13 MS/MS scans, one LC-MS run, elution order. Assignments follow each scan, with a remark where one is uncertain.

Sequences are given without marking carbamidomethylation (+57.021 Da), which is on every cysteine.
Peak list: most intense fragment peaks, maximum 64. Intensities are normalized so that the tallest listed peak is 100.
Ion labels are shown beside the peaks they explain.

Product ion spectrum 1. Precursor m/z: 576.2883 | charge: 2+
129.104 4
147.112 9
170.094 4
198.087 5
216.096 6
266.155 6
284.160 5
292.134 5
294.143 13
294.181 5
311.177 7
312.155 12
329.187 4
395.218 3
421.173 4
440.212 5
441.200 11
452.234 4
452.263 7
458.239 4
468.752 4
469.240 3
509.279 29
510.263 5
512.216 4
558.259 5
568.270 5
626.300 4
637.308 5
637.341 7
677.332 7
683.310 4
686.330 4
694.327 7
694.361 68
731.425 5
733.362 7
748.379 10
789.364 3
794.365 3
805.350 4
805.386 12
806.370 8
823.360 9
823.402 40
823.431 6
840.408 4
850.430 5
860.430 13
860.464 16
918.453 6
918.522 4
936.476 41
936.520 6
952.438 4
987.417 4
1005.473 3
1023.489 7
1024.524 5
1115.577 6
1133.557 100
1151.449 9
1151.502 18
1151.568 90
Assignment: no confident match

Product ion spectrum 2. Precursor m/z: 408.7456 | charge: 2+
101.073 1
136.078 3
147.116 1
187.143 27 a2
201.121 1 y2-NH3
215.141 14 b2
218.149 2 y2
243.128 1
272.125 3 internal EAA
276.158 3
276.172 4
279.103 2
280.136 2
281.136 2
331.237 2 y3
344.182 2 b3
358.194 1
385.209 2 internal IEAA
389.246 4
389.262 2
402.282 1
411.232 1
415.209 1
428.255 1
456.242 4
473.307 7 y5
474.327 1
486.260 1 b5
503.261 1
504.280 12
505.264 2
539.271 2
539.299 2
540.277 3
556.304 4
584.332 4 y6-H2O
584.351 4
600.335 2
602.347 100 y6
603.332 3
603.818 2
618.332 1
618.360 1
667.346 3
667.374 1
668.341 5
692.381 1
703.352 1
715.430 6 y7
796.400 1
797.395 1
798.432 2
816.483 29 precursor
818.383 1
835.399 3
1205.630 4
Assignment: TIEAALAK 75%

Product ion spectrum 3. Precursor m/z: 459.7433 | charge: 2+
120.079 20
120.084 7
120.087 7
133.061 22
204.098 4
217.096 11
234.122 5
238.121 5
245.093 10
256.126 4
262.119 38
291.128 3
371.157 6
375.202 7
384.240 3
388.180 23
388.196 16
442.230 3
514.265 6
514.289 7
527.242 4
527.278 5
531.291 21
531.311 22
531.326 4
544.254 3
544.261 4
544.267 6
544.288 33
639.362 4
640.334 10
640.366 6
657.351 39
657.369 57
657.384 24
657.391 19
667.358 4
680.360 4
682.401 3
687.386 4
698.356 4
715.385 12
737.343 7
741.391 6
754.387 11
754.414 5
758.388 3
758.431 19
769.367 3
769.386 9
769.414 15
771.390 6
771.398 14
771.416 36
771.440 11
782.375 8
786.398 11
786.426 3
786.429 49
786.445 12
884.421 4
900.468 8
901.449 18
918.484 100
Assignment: no reliable match

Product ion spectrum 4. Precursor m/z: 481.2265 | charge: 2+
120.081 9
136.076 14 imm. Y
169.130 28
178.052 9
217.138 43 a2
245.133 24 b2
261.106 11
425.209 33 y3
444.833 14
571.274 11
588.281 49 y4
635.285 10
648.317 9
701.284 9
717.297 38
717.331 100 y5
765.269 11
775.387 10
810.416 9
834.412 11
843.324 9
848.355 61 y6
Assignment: IMEYYSR 85%
Mass error: +1.0 ppm
Matched intensity: 62%
Protein match: ATPase H+ transporting lysosomal 31 kDa V1 subunit E (D915_010873, A0A2H1BRQ1)
Stretches of unproven order: Y5-R7

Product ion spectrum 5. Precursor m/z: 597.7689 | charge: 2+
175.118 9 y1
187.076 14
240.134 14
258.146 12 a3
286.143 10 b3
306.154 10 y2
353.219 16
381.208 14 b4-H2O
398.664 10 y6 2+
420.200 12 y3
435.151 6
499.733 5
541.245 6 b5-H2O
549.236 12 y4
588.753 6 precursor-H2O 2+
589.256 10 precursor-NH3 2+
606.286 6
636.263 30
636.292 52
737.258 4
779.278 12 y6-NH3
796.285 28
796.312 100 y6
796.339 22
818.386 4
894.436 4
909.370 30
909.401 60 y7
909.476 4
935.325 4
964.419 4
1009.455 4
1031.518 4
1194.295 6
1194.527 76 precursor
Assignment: EGVLCSENMR 90%
Mass error: +5.3 ppm
Matched intensity: 58%
Protein match: Elongation FacTor (D915_007516, A0A2H1C1M1)
Stretches of unproven order: E1-V3, C5-S6

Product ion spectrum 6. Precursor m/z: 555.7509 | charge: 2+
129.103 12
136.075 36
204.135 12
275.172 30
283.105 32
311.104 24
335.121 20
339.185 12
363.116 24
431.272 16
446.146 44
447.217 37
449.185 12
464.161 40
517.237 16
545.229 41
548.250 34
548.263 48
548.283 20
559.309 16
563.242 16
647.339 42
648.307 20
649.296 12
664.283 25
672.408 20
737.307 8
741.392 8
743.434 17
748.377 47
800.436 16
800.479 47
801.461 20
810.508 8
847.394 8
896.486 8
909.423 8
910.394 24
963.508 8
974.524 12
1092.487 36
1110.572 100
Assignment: unknown

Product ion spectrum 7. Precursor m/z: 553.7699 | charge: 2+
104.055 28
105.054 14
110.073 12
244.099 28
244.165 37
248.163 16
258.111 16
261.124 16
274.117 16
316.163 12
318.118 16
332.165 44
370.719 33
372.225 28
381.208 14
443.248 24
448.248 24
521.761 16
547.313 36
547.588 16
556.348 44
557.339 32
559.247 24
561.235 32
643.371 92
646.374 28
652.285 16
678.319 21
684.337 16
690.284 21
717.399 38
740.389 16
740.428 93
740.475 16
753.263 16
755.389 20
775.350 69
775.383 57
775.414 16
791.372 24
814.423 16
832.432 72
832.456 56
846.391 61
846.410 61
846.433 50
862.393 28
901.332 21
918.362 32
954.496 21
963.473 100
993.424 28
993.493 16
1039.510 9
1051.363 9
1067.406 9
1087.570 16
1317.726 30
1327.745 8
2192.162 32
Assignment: none found

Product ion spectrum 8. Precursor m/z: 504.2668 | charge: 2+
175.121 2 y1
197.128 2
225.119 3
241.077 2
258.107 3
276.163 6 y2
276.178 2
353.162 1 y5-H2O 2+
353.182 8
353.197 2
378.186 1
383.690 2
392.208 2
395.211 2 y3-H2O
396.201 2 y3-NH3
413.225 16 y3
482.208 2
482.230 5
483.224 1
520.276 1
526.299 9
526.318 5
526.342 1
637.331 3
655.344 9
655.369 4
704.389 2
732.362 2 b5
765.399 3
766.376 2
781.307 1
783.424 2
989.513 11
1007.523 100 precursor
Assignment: KRYM(ox)HTR 25%

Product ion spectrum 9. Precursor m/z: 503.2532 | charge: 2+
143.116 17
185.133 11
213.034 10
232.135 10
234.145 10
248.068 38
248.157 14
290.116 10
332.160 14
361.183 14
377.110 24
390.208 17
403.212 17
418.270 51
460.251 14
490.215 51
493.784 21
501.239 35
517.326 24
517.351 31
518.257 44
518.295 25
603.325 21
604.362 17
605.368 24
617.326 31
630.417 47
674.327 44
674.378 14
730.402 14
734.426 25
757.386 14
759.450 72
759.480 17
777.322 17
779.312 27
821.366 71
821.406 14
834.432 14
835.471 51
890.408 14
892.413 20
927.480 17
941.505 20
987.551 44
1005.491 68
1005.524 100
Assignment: no peptide assigned

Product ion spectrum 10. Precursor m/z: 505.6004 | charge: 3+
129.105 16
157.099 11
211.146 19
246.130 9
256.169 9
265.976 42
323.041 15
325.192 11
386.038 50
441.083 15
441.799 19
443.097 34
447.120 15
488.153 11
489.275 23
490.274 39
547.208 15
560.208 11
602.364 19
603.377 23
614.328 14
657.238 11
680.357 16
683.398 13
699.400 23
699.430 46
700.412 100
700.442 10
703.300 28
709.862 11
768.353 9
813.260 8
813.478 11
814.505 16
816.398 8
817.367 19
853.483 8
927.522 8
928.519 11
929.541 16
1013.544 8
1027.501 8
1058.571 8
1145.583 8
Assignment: unknown

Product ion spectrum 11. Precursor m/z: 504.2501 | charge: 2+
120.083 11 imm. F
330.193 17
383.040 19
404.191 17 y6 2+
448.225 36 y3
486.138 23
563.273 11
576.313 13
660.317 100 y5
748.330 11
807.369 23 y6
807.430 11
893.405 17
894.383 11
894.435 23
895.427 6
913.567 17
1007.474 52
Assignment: LSFPDSWR 55%

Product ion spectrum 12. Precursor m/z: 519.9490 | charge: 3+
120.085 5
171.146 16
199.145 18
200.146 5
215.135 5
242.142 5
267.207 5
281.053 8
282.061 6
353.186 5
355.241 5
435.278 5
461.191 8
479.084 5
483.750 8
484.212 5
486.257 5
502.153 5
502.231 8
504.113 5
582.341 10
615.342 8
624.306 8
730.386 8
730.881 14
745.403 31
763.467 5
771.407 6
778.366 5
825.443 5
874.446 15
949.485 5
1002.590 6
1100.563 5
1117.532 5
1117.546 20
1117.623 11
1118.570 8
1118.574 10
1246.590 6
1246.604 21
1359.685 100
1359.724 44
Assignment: no reliable match

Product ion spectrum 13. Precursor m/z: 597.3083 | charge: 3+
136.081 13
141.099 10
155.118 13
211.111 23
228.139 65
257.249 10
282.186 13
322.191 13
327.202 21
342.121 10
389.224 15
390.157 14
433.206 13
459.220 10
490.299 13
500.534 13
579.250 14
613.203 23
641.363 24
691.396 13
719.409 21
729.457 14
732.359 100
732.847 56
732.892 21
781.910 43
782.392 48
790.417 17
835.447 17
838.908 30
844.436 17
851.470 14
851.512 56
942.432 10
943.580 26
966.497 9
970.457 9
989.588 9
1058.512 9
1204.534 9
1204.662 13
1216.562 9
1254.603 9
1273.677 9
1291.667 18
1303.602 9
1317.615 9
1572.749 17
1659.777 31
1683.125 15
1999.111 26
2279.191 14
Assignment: no peptide assigned

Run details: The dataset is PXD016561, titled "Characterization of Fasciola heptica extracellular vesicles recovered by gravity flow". organism=Fasciola hepatica. Digestion enzyme: trypsin.